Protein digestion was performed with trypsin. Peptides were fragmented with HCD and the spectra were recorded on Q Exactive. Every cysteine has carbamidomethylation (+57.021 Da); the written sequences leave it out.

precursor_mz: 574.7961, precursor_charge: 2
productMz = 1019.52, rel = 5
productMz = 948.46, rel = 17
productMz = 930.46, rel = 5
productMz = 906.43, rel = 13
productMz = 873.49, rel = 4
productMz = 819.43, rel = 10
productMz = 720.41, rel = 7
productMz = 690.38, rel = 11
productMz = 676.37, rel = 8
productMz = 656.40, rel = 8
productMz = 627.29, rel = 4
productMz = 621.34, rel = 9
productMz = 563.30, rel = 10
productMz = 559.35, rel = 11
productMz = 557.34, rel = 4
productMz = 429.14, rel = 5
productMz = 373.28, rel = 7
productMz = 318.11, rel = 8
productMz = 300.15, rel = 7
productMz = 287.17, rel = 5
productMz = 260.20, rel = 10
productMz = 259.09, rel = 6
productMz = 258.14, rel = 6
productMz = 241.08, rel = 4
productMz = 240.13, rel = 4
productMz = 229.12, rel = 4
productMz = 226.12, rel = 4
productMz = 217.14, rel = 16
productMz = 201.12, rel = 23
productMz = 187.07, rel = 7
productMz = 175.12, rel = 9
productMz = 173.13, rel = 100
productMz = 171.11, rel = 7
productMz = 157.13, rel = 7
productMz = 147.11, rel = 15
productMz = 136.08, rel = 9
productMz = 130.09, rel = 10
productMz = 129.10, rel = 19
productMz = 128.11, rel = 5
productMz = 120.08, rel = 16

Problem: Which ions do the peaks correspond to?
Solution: 147.11 = y(1); 260.20 = y(2); 373.28 = y(3); 559.35 = y(5); 690.38 = y(6); 819.43 = y(7); 948.46 = y(8); 201.12 = b(2); 129.10 = y(1)-H2O; 130.09 = y(1)-NH3; 930.46 = y(8)-H2O; 173.13 = a(2); 187.07 = internal GE; 241.08 = internal EE-H2O; 259.09 = internal EE; 300.15 = internal GEI; 318.11 = internal EMG

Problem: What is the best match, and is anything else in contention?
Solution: SLEEMGEIIK
Confidence: 99%

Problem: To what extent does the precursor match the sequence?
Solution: A theoretical m/z of 574.7970 puts the error at -1.6 ppm.

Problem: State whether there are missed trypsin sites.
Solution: No missed cleavages.